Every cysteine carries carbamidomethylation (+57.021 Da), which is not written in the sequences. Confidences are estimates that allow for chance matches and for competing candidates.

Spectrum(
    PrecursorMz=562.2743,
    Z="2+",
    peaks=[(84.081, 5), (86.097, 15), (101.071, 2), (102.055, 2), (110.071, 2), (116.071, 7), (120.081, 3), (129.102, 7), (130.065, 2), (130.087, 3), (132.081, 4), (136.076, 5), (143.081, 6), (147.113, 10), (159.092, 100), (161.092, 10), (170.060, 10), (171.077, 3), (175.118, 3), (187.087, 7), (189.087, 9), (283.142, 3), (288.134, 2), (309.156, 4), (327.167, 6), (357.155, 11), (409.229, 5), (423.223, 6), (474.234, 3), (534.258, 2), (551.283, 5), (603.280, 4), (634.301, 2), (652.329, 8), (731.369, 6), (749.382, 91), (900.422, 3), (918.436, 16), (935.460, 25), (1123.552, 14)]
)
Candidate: STWPTQFEK (0.99)
PTMs: none
Calculated mass: 1122.5346 Da
Bonds covered: 6 of 8
Precursor neutral mass: 1122.534 Da
Order not fixed by the main ion series: S1-T2, F7-E8
Fragment annotation: [(159.092, "W immonium"), (749.382, "y6"), (935.460, "y7"), (918.436, "y7-NH3"), (357.155, "b3-H2O"), (161.092, "a2"), (147.113, "y1"), (189.087, "b2"), (652.329, "y5"), (129.102, "y1-H2O"), (423.223, "y3"), (731.369, "y6-H2O"), (327.167, "int. PTQ"), (84.081, "K-NH3 immonium"), (551.283, "y4"), (603.280, "int. PTQFE"), (309.156, "int. PTQ-H2O"), (171.077, "b2-H2O"), (130.087, "y1-NH3"), (120.081, "F immonium"), (474.234, "int. PTQF"), (534.258, "y4-NH3"), (288.134, "int. TW"), (101.071, "Q immonium"), (102.055, "E immonium")]

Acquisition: organism=Arabidopsis thaliana. The sample: strain: Col-0; material: root; treatment: biotin 150 µM, 1 h; extract: streptavidin pull-down of biotinylated proteins. Protein digestion was performed with trypsin. Tandem mass spectra were obtained on Q Exactive HF. Fragment peaks have been charge-reduced to 1+ wherever their charge could be determined.